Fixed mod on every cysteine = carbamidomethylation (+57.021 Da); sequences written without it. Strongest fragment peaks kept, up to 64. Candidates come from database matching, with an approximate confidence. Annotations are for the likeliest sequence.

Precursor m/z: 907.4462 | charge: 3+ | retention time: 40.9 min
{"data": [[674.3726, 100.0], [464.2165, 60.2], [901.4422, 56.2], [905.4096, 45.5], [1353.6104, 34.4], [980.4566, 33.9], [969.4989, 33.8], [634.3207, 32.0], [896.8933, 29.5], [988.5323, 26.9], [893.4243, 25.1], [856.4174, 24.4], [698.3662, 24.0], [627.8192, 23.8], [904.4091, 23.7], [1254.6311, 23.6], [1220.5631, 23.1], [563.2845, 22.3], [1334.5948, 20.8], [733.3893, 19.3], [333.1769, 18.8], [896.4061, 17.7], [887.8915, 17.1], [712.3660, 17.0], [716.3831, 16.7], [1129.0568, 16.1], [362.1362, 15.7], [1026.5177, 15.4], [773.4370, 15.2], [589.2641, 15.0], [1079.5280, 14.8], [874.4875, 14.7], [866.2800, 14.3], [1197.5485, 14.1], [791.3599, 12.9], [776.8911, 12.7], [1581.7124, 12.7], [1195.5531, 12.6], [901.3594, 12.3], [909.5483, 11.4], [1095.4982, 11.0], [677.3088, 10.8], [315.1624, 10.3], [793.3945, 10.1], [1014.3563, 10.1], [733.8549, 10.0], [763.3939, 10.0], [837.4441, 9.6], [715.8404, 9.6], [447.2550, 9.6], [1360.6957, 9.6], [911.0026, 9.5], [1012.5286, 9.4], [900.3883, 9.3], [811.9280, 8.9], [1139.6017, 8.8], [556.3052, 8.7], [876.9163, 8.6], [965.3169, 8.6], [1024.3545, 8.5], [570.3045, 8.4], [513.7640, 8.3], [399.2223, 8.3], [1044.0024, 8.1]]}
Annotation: 333.1769 = y3 +EGK; 464.2165 = y4 +M; 563.2845 = y5 +V; 634.3207 = y6 +A; 733.3893 = y7 +V; 893.4243 = y8 +C; 980.4566 = y9 +S; 1353.6104 = y13; 677.3088 = y13²⁺; 733.8549 = y14²⁺ +L; 1581.7124 = y15 +D; 791.3599 = y15²⁺; 856.4174 = b9; 969.4989 = b10 +I; 1026.5177 = b11 +G; 513.7640 = b11²⁺; 1139.6017 = b12 +I; 570.3045 = b12²⁺; 1254.6311 = b13 +D; 627.8192 = b13²⁺; 763.3939 = b16²⁺ +LGT; 1044.0024 = b21²⁺; 1079.5280 = b22²⁺ +A; 1129.0568 = b23²⁺ +V; 315.1624 = y3-H2O; 589.2641 = y11-H2O²⁺; 901.4422 = p-H2O³⁺; 399.2223 = IGID internal
Ranked matches:
  SSKPAGNDVIGIDLGTTNSCVAVMEGK	0.99
Modified residues: only the fixed ones | Molecular formula: C112H190N32O42S2 | Calculated monoisotopic mass: 2719.3157 Da | Precursor error: +0.4 ppm | Explained intensity: 48% | Cleavages seen: 14 of 26 | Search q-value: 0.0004 | Neutral mass: 2719.317 Da | Termini: one end was not made by the enzyme

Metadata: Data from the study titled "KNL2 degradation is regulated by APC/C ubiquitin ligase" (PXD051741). Organism of origin: Arabidopsis thaliana. Protease for the digest: trypsin. Spectra were acquired on maXis.